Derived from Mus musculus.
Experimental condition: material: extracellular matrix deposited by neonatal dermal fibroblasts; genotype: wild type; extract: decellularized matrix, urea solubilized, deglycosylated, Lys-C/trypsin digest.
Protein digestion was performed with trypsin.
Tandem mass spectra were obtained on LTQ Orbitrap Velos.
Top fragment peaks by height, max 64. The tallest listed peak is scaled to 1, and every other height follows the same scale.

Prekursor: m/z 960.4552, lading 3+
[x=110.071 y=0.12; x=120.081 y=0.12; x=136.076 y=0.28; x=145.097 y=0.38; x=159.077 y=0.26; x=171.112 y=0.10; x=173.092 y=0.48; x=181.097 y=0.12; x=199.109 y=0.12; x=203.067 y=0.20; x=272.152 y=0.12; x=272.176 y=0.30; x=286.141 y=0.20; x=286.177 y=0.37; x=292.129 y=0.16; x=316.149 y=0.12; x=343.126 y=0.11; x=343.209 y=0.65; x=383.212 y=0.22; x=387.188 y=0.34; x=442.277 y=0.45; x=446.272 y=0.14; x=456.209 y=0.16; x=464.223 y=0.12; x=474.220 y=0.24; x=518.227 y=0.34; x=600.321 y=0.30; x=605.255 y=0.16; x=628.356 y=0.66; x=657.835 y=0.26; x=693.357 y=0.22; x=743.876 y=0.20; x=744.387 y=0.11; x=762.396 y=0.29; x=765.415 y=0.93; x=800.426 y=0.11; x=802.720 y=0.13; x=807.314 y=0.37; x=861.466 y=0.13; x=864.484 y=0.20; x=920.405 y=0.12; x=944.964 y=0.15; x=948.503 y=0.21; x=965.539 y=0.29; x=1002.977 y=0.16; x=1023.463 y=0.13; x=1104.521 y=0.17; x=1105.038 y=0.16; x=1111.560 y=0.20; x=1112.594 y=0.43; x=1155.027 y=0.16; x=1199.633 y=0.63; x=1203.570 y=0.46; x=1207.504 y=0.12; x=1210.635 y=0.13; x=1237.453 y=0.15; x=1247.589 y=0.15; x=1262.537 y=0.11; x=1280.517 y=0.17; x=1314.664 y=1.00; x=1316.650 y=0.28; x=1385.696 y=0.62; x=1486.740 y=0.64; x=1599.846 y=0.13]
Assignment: TGLDSPTGFDSSDITAN[+0.9840]SFTVHWVAPR
Chance of being right: 0.99
Close rivals: n/a
Mods: deamidation on N17
Formula: C127H187N33O44
Calculated mass: 2878.3410 Da
Precursor error: +1.0 ppm
Bond coverage: 17 of 26
Source protein: Fibronectin (Fn1, P11276)
Protein positions: 1446-1472
Taxon: Mus musculus
Order taken from the database: T1-G2, L3-D4, P6-T7, G8-D10, S11-D13, A25-R27
Annotation: 1314.664 -> y11, 765.415 -> y6, 628.356 -> y5, 343.209 -> y3, 1486.740 -> y13, 1199.633 -> y10, 1385.696 -> y12, 173.092 -> internal-TA, 1203.570 -> y22++, 442.277 -> y4, 1112.594 -> y9, 145.097 -> internal-TA-CO, 286.177 -> internal-ITA, 387.188 -> b4, 518.227 -> internal-PTGFD, 600.321 -> y10++, 965.539 -> y8, 159.077 -> b2, 657.835 -> y11++, 474.220 -> b5, 693.357 -> y12++, 383.212 -> y6++, 948.503 -> y8-NH3, 743.876 -> y13++, 286.141 -> internal-GLD, 864.484 -> y7, 203.067 -> internal-DS, 1280.517 -> b13, 1104.521 -> y20++, 456.209 -> b5-H2O, 605.255 -> internal-PTGFDS, 944.964 -> y17++, 1599.846 -> y14, 110.071 -> H immonium, 181.097 -> internal-PT-H2O, 316.149 -> internal-LDS, 120.081 -> F immonium, 199.109 -> internal-PT, 800.426 -> y14++, 171.112 -> internal-GL